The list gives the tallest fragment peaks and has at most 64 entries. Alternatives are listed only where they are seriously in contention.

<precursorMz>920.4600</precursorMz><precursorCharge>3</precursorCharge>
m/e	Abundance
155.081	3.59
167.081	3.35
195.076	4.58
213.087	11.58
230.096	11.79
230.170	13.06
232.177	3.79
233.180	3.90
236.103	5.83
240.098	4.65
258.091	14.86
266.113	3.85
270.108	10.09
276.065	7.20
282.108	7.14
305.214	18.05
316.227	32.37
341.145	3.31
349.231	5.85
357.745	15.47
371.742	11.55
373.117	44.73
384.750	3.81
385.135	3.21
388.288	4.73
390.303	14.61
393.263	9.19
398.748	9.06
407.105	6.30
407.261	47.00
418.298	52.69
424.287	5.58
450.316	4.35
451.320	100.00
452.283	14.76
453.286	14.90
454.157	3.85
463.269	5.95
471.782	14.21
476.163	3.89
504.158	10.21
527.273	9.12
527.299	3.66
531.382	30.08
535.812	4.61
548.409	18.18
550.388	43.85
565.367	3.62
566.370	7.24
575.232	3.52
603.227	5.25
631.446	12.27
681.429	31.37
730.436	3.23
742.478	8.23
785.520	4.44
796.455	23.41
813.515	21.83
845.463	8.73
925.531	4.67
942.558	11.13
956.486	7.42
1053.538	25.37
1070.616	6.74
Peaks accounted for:
- 270.108: DGP internal
- 305.214: intact tag
- 373.117: DPC(+57.02) internal
- 385.135: DGPD internal
- 390.303: a1
- 407.105: C(+57.02)DM internal
- 418.298: b1
- 451.320: y1
- 504.158: PC(+57.02)DM internal
- 527.273: y6²⁺
- 531.382: b2
- 550.388: y2
- 603.227: PC(+57.02)DMV internal
- 681.429: y3
- 742.478: b4-CH4SO
- 796.455: y4
- 813.515: b5-CH4SO
- 942.558: b6-CH4SO
- 956.486: y5
- 1053.538: y6
- 1070.616: b7-CH4SO
Peptide candidates:
  (+304.21)-LLM(+15.99)QAEQTSDGPDPC(+57.02)DMVK(+304.21): fairly high, 90%
Chemical formula: C103[13C]14H193N25[15N]4O40S3; Calculated mass: 2758.3473 Da; Error: +3.9 ppm; Bonds covered: 8 of 18; Protein match: Voltage-dependent calcium channel subunit alpha-2/delta-1 (Cacna2d1, P54290); Organism: Rattus norvegicus; Stretches of unproven order: M3-D13

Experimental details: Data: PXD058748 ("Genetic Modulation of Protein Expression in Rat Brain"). Sample origin: Rattus norvegicus. Sample details: material: whole brain. The peptides come from proteins digested with trypsin. Instrument: Orbitrap Fusion (fragmentation by HCD).